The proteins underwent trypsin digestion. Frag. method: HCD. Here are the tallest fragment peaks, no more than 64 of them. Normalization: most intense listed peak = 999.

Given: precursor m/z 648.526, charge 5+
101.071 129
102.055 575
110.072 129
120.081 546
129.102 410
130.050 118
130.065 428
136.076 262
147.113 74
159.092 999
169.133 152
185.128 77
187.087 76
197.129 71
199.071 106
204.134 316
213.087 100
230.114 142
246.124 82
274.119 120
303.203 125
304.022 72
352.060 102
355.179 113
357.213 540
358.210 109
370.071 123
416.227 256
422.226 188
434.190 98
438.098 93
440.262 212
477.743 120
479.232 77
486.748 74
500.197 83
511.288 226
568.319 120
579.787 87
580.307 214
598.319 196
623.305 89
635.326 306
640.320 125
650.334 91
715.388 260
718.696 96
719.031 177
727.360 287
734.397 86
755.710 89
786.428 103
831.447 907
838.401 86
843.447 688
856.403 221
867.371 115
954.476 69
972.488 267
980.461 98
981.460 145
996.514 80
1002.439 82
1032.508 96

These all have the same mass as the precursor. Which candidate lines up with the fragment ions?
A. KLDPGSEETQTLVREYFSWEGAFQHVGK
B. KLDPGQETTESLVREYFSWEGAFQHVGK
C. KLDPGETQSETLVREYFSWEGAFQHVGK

A
For the b and y ions, the match counts are 20 for A, 16 for B and 18 for C.

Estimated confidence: 0.90
Peak labels: 101.071 [imm(Q)]; 102.055 [imm(E)]; 110.072 [imm(H)]; 120.081 [imm(F)]; 129.102 [y1-H2O+]; 136.076 [imm(Y)]; 147.113 [y1+]; 159.092 [imm(W)]; 204.134 [y2+]; 213.087 [internal-DP]; 230.114 [internal-TQ]; 246.124 [internal-SW-CO]; 274.119 [internal-SW]; 303.203 [y3+]; 355.179 [b7-H2O++]; 357.213 [b3+]; 422.226 [y8++]; 440.262 [y4+]; 477.743 [y9-H2O++]; 479.232 [b9++]; 486.748 [y9++]; 500.197 [internal-PGSEE]; 511.288 [b5+]; 568.319 [y5+]; 579.787 [y10++]; 580.307 [b6-H2O+]; 598.319 [b6+]; 623.305 [y11++]; 715.388 [y6+]; 718.696 [y18+++]; 719.031 [y18+++ iso1]; 727.360 [b7+]; 786.428 [y7+]; 838.401 [b8-H2O+]; 843.447 [y8+]; 856.403 [b8+]; 954.476 [y9-H2O+]; 972.488 [y9+]; 1032.508 [b18-NH3++]